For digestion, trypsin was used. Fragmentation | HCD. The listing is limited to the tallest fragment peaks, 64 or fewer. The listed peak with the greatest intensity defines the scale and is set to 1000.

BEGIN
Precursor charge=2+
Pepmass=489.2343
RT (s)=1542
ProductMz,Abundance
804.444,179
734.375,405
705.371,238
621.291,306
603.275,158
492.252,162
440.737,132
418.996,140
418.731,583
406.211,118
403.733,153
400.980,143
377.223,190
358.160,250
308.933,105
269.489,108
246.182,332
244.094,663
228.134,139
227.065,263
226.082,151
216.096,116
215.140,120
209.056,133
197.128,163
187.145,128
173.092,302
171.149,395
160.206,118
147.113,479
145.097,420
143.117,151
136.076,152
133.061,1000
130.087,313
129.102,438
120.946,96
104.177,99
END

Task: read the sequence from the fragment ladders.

The precursor, m/z 489.2343 with charge state 2+, has neutral mass 976.454 Da.

y-ion series, C-terminus onward, starting at 19.018 (water plus a proton):
y1 147.113: +128.095 = K
y2 246.182: +99.069 = V
y3 377.223: +131.041 = M
y4 492.252: +115.029 = D
y5 621.291: +129.039 = E
y6 734.375: +113.084 = L/I
Going from the last y ion to the whole peptide (MH+): 243.09 = a gap consistent with D + Q, or E + N, or G + W

Partial sequence: {243.09}LEDMVK. L = Leu or Ile.

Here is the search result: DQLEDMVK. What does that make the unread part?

243.09 = DQ (calculated 243.086)
Its calculated mass is 976.454 Da, and the precursor gives 976.454.

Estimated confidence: secure
Ion assignments:
129.102: y1-H2O
130.087: y1-NH3
147.113: y1
216.096: a2
226.082: b2-H2O
227.065: b2-NH3
244.094: b2
246.182: y2
358.160: internal-LED
377.223: y3
492.252: y4
603.275: y5-H2O
621.291: y5
734.375: y6